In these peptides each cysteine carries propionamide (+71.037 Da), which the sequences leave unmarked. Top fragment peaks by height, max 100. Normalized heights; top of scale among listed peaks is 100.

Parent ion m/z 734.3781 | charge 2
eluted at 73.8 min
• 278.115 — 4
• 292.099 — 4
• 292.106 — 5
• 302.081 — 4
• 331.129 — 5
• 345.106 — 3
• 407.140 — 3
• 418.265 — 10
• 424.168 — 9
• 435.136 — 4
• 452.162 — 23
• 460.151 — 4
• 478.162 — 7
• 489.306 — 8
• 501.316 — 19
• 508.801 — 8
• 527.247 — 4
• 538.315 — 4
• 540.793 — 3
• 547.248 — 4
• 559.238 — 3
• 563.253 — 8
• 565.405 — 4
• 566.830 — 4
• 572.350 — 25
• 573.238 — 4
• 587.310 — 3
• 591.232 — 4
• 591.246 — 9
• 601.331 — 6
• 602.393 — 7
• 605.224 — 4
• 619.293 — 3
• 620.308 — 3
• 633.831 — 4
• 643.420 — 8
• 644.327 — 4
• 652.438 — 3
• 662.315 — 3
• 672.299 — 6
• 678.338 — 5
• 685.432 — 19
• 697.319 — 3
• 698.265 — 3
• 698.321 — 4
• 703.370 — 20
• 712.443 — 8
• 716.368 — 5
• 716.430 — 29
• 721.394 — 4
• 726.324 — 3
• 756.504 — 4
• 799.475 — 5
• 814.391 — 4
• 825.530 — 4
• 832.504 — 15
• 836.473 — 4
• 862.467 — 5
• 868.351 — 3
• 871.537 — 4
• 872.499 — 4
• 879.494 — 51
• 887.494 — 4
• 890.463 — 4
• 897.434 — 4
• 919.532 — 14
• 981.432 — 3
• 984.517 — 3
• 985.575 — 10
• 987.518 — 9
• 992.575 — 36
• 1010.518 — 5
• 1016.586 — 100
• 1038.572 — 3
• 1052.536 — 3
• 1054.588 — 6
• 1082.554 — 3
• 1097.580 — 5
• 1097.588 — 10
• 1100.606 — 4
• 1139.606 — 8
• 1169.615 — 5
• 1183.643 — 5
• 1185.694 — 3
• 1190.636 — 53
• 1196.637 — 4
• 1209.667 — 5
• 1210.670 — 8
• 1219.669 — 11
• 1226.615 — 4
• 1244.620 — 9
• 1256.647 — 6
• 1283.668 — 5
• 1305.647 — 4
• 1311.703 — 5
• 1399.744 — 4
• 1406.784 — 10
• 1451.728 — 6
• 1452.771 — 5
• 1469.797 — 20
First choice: YNCPSFLAAALAR (99%)
Modifications: only the fixed ones; Matched intensity: 35%; Bond coverage: 7 of 12; From protein: Protein phosphatase 1E (PPM1E, Q8WY54); Position in protein: 155-167; Precursor neutral mass: 1466.742 Da; Residues the ladder does not order: Y1-N2, A9-R13
Fragment annotation: {"b2": 278.115, "a3": 424.168, "b3-NH3": 435.136, "b3": 452.162, "y5": 501.316, "y10^2": 508.801, "y6": 572.350, "y11-NH3^2": 587.310, "y12-NH3^2": 644.327, "y7": 685.432, "y8": 832.504, "y9": 919.532, "y10": 1016.586, "y11": 1190.636}

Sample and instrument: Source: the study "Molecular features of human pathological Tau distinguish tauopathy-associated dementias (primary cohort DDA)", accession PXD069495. This sample is of Homo sapiens origin. Conditions of this sample: material: cerebral cortex; clinical group: chronic traumatic encephalopathy; extract: sarkosyl-insoluble fraction. Protease for the digest: trypsin. Measured on timsTOF Pro.